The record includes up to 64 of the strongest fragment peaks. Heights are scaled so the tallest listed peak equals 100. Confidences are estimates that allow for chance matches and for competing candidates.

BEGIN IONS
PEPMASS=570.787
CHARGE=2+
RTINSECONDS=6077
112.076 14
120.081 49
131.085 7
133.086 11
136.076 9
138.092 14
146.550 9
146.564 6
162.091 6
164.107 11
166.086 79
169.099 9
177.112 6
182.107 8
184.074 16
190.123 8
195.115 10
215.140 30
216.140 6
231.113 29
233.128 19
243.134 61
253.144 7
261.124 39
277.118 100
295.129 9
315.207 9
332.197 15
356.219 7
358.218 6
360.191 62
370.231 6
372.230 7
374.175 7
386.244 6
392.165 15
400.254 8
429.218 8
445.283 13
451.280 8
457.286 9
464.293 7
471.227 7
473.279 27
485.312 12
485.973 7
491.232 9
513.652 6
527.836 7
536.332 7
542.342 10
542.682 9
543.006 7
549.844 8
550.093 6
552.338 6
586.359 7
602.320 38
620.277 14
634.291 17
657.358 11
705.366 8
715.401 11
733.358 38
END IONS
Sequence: IEMPYVIEF - 0.99
Modified residues: none
Theoretical neutral mass: 1139.5573 Da
Cleavages seen: 7 of 8
Protein: Protein mono-ADP-ribosyltransferase PARP4 (PARP4, Q9UKK3)
Taxon: Homo sapiens
Neutral mass: 1139.559 Da
Order not shown by the fragments: I1-E2
Ions assigned:
120.081 → immonium F
136.076 → immonium Y
166.086 → y(1)
215.140 → a(2)
243.134 → b(2)
277.118 → y(2)-H2O
295.129 → y(2)
360.191 → internal PYV
374.175 → b(3)
392.165 → internal MPY
471.227 → b(4)
473.279 → internal PYVI
491.232 → internal MPYV
602.320 → internal PYVIE
634.291 → b(5)
705.366 → a(6)
733.358 → b(6)

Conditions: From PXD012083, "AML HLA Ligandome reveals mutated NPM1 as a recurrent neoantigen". Organism of origin: Homo sapiens. Conditions of this sample: clinical group: acute myeloid leukemia; extract: HLA-bound peptides (immunoprecipitation). Data were acquired on peptides that had not been treated with a protease. The spectra were recorded with HCD fragmentation.